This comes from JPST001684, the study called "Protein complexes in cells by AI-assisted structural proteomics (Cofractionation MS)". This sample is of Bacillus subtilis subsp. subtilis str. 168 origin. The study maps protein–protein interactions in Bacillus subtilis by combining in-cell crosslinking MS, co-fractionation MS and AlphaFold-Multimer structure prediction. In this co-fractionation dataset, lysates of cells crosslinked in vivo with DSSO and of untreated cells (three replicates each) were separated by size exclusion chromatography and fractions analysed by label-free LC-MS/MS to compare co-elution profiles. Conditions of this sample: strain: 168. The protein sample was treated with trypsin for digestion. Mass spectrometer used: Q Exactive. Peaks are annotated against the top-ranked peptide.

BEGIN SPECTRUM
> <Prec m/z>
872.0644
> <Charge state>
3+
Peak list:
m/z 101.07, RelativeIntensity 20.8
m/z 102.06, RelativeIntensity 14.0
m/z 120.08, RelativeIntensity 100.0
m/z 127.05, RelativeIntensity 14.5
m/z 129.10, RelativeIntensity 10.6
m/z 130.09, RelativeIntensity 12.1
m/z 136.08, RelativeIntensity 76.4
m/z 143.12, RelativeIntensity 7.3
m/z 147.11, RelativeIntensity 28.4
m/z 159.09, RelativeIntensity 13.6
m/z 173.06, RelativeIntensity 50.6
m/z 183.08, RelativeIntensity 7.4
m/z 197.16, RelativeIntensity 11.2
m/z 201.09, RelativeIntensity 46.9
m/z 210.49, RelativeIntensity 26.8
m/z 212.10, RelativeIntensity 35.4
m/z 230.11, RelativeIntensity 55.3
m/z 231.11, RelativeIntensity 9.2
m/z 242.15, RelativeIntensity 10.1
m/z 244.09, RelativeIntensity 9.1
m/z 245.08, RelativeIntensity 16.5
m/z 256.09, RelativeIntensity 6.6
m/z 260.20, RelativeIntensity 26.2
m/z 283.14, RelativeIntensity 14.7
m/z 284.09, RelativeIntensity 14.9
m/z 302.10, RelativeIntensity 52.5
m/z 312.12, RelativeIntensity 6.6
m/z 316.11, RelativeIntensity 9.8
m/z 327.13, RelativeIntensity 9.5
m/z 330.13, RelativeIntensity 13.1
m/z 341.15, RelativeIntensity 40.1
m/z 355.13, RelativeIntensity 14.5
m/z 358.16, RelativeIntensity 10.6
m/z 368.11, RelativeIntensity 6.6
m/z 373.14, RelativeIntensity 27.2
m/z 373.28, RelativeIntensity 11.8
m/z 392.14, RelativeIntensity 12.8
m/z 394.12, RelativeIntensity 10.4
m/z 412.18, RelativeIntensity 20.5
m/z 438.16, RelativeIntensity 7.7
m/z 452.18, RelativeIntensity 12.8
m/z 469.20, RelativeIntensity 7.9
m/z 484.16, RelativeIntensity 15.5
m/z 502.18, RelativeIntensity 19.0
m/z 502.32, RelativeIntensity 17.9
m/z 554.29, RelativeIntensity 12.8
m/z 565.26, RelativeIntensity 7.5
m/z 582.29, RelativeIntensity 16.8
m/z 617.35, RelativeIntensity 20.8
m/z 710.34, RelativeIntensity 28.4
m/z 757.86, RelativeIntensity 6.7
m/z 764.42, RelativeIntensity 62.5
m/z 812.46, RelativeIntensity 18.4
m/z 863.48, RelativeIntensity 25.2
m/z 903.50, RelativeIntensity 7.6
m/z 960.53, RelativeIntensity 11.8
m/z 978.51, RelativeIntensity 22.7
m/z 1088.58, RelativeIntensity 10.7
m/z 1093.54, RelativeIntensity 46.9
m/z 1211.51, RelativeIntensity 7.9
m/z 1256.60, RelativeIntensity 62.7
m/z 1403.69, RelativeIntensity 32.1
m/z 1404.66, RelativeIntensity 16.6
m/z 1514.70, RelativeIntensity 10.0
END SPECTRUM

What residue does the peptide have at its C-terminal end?
The residue is lysine (K).

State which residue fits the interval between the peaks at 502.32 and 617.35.
A difference of 115.03 is observed; it matches aspartate (D), residue mass 115.03.

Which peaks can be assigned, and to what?
147.11 is y1, 260.20 is y2, 373.28 is y3, 502.32 is y4, 617.35 is y5, 764.42 is y6, 863.48 is y7, 978.51 is y8, 1093.54 is y9, 1256.60 is y10, 173.06 is b2, 302.10 is b3, 373.14 is b4, 502.18 is b5, 1211.51 is b12, 129.10 is y1-18, 130.09 is y1-17, 1514.70 is y12-17, 284.09 is b3-18, 355.13 is b4-18, 484.16 is b5-18, 183.08 is internal EA-18, 201.09 is internal EA, 212.10 is internal PN, 242.15 is internal LQ, 244.09 is internal NE, 245.08 is internal DE, 312.12 is internal EAE-18, 316.11 is internal DEA, 330.13 is internal EAE, 341.15 is internal EPN, 392.14 is internal FDE, 394.12 is internal YDD, 412.18 is internal AEPN, 469.20 is internal PNEAG, 582.29 is internal PNEAGL, 101.07 is imm. Q, 102.06 is imm. E, 120.08 is imm. F, 136.08 is imm. Y

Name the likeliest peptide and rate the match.
#1 GDEAEPNEAGLQFYDDVFDELLK	0.99